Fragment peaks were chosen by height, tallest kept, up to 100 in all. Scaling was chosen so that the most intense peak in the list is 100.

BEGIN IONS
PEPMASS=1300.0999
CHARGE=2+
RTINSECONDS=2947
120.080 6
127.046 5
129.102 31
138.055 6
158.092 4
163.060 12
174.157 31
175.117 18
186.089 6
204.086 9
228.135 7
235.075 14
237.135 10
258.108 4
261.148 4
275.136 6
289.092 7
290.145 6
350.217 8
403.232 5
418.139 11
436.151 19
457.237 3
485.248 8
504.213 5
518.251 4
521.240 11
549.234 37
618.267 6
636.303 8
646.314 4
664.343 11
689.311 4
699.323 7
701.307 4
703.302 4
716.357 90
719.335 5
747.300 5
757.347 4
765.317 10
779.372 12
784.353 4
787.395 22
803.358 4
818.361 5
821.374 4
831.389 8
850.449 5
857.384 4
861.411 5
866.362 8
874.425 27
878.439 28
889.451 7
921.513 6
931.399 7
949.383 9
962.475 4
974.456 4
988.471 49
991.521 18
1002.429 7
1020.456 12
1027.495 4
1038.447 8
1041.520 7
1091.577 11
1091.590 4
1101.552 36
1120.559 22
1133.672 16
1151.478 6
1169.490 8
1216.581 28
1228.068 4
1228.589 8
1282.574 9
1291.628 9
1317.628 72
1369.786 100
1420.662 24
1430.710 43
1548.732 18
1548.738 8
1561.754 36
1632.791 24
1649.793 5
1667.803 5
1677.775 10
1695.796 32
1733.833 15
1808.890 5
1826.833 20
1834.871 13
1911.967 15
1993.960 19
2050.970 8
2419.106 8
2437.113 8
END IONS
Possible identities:
  M(+15.99)SSNISETTAMITDINSAPSEIDR | 99%
Chemical formula: C104H175N29O44S2
Theoretical neutral mass: 2598.1789 Da
Mass error: +2.4 ppm
Explained intensity: 49%
Cleavages seen: 18 of 23
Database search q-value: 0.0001
Observed mass: 2598.185 Da
Residues the ladder does not order: M1-S2, S3-N4, S6-E7, P19-E21
What each peak is: y_1-NH3 = 158.09, y_1 = 175.12, int. NI = 228.14, b_2 = 235.08, b_3-CH4SO = 258.11, y_2 = 290.15, y_3 = 403.23, b_4-H2O = 418.14, b_4 = 436.15, a_5 = 521.24, b_5 = 549.23, y_6-NH3 = 699.32, b_7-CH4SO = 701.31, y_6 = 716.36, b_7-H2O = 747.30, b_7 = 765.32, y_7 = 787.40, b_8 = 866.36, y_8 = 874.43, b_9-H2O = 949.38, y_9 = 988.47, b_10 = 1038.45, y_10 = 1101.55, b_11-H2O = 1151.48, b_11 = 1169.49, y_11 = 1216.58, b_12 = 1282.57, y_12 = 1317.63, y_13 = 1430.71, y_14 = 1561.75, y_15 = 1632.79, y_16 = 1733.83, y_17 = 1834.87, y_19 = 2050.97

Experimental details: The peptides result from digestion with trypsin.